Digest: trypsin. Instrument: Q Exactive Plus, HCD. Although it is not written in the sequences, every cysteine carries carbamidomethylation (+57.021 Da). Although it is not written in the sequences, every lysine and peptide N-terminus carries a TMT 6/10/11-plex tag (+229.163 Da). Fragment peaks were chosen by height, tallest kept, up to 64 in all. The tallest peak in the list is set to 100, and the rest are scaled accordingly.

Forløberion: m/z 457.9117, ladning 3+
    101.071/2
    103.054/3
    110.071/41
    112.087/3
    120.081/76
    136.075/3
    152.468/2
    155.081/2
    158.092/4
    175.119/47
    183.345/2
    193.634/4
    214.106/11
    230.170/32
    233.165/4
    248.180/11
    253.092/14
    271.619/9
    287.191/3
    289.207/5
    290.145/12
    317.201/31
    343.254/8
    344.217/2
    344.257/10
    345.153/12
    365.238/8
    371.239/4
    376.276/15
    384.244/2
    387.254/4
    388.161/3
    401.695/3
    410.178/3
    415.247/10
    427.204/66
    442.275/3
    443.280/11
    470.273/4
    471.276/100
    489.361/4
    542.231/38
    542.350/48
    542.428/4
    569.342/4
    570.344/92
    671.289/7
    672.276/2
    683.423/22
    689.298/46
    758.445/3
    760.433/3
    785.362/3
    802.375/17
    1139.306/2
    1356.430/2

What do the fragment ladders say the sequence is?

The precursor ion (m/z 457.9117, charge 3+) has a neutral mass of 1370.713 Da.

y series read C-terminus first; origin at water plus a proton (19.018):
y1 175.119: +156.101 = R
y2 290.145: +115.026 = D
y3 427.204: +137.059 = H
y4 542.231: +115.027 = D
y5 689.298: +147.067 = F
y6 802.375: +113.077 = L/I
Subtract the last y ion from the whole peptide (MH+): 569.35 = a gap of unknown composition

Starting from a proton (1.007), the b series reads from the N-terminus:
b1 317.201: +316.194 = S with the terminal +229.16
b3 471.276: +154.075 = a gap, perhaps G + P
b4 570.344: +99.068 = V
b5 683.423: +113.079 = L/I

Partial sequence: S(154.075 Da)VLFDHDR. I and L are not distinguished.

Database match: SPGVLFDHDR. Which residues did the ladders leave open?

The gap of 154.075 is PG, calculated 154.074.
Total: 1370.715 Da calculated, 1370.713 Da from the precursor.

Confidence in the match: 0.99
Ion assignments:
ion	m/z
y1	175.119
y2	290.145
y3	427.204
y3^2	214.106
y4	542.231
y4^2	271.619
y5	689.298
y5^2	345.153
y6	802.375
y6^2	401.695
b1	317.201
b3	471.276
b4	570.344
b5	683.423
y1-NH3	158.092
y3-NH3	410.178
y5-H2O	671.289
y5-NH3	672.276
y6-NH3	785.362
a1	289.207
a3	443.280
a4	542.350
int(PG)	155.081
int(DH)	253.092
immonium H	110.071
immonium R-NH3	112.087
immonium F	120.081
tag ion	230.170